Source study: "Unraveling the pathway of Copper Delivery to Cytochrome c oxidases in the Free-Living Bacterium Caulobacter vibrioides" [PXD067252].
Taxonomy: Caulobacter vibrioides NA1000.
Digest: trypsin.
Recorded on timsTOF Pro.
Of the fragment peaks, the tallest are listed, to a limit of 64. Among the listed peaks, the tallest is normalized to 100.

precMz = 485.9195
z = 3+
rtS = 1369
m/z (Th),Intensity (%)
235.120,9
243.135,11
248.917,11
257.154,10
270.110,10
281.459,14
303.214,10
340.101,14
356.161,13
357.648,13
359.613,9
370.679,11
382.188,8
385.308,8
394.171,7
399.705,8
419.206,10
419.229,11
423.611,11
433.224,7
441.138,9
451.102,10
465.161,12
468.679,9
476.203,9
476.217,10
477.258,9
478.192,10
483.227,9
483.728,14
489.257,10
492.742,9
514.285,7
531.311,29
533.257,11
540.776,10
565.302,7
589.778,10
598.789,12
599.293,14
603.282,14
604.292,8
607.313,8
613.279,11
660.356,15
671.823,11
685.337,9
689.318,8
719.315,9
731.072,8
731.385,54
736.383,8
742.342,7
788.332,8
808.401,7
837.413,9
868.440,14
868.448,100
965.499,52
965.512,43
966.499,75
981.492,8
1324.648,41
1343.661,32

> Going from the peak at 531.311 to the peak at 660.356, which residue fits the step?
The match is glutamate (E): gap 129.045, residue mass 129.043.

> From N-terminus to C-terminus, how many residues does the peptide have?
It has 12 residues.

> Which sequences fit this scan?
IETFPHAEPMRK (confidence 99%)

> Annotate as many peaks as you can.
243.135 is b2+, 303.214 is y2+, 382.188 is FPH internal, 514.285 is y4-NH3+, 531.311 is y4+, 598.789 is y10-NH3++, 599.293 is y10-NH3++ M+1, 607.313 is y10++, 660.356 is y5+, 671.823 is y11++, 731.385 is y6+, 868.448 is y7+, 965.499 is y8+, 1324.648 is y11-H2O+

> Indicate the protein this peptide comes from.
Exopolyphosphatase GppA (CCNA_01686, A0A0H3C8J7), residues 227 to 238.

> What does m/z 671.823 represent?
m/z 671.823 represents y11++, namely the last 11 residues (ETFPHAEPMRK), charge 2+.

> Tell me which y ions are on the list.
y2, y4, y5, y6, y7, y8, y10 and y11.

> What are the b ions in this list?
b2.